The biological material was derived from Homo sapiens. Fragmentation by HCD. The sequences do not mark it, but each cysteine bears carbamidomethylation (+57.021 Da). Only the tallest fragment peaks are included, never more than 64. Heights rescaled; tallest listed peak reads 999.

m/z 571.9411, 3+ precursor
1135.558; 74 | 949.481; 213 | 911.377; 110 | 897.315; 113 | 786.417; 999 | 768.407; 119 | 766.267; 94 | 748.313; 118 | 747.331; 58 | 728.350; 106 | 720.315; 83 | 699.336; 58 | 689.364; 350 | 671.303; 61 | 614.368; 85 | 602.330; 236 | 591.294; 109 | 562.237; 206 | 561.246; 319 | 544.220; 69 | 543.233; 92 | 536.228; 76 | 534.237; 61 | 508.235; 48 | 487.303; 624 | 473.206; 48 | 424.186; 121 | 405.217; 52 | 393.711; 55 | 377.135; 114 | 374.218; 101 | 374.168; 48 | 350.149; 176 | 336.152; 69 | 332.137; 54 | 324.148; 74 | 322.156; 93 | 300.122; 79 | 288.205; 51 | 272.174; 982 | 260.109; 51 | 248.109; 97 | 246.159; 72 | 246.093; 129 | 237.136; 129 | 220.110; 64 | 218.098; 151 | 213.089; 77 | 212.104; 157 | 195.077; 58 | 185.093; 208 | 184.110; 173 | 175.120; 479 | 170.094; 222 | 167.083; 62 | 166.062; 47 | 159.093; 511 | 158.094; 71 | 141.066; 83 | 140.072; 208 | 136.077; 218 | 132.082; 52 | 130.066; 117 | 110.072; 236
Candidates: {"QTPDHWYPSDLQAR": "99%"}
PTMs: none; Formula: C76H108N22O24; Monoisotopic mass: 1712.7907 Da; Error: +6.3 ppm; Intensity explained: 59%; Bond coverage: 9 of 13; Measured neutral mass: 1712.801 Da; Residues whose order the peaks leave open: Q1-H5
Peak identities: 110.072 is H immonium | 136.077 is Y immonium | 158.094 is y1-NH3 | 159.093 is W immonium | 167.083 is internal-PS-H2O | 175.120 is y1 | 185.093 is internal-PS | 212.104 is b2-H2O | 213.089 is b2-NH3 | 246.159 is y2 | 300.122 is internal-PSD | 324.148 is internal-HW | 350.149 is internal-PDH | 374.168 is b6-H2O^2+ | 374.218 is y3 | 393.711 is y7^2+ | 424.186 is b4-H2O | 487.303 is y4 | 534.237 is internal-WYPS | 536.228 is internal-PDHW | 561.246 is b5-H2O | 602.330 is y5 | 689.364 is y6 | 747.331 is b6-H2O | 748.313 is b6-NH3 | 768.407 is y7-H2O | 786.417 is y7 | 911.377 is b7-NH3 | 949.481 is y8 | 1135.558 is y9